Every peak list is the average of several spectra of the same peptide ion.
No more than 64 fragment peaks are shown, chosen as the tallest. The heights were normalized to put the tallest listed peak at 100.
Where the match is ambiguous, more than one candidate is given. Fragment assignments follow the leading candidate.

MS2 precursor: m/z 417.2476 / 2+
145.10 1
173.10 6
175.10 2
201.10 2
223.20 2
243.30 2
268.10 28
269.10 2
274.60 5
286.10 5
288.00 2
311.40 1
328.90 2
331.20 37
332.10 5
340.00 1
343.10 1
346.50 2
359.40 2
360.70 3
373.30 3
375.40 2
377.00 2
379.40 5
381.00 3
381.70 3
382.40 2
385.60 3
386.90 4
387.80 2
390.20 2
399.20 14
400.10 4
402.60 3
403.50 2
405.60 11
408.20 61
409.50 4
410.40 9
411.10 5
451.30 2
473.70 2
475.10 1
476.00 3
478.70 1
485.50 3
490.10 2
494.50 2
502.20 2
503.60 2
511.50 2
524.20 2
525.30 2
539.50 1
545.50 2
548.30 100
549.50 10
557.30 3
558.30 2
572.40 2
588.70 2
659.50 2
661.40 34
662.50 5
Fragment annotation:
175.10: y1
548.30: y4
661.40: y5
331.20: y5(2+)
173.10: b2
286.10: b3
268.10: b3-18
408.20: precursor-18(2+)
662.50: y5+i
Sequence: ATLPYIR (prob. 0.99)
Formula: C39H64N10O10
Intensity explained: 62%
Cleavages seen: 3 of 6
Taxon: Schizosaccharomyces pombe
Order not fixed by the main ion series: A1-T2, P4-I6

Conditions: This sample is of Schizosaccharomyces pombe origin. Method used for fragmentation: CID. MS2 resolution: low (0.5 m/z tolerance).